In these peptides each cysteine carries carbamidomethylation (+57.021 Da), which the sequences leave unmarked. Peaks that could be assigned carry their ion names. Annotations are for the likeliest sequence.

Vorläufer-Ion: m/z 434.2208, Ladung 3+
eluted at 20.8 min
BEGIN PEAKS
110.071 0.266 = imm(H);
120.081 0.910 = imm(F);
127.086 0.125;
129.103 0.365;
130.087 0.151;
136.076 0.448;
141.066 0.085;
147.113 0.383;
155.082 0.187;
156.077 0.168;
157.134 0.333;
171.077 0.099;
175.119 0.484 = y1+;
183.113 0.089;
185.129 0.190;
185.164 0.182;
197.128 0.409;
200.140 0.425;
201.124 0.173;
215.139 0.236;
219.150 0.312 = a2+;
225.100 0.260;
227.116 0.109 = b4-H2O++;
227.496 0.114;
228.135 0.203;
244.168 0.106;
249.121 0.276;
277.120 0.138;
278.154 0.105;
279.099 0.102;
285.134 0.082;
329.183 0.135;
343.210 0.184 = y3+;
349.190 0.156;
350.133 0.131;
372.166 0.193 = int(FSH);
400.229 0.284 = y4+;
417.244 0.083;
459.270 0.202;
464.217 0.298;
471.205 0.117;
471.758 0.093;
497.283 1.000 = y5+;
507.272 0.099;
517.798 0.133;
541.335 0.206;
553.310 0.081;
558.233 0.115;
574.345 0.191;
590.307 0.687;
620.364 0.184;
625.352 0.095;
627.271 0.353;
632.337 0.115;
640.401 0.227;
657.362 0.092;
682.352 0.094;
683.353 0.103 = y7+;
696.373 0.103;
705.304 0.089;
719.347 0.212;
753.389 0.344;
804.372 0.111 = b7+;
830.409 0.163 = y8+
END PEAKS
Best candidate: VFSHFADPGPAR (prob. 0.99)
PTMs: none; Elemental formula: C60H85N17O16; Theoretical neutral mass: 1299.6360 Da; Intensity explained: 29%; Bonds covered: 6 of 11; From protein: Chromosome 23 C6orf132 homolog (C23H6orf132, A0A3Q1LLX1); Protein positions: 1129-1140; Observed mass: 1299.641 Da

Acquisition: The sample analysed here came from Bos taurus. enzyme=trypsin. For these measurements the instrument was Q Exactive HF and fragmentation was done by HCD.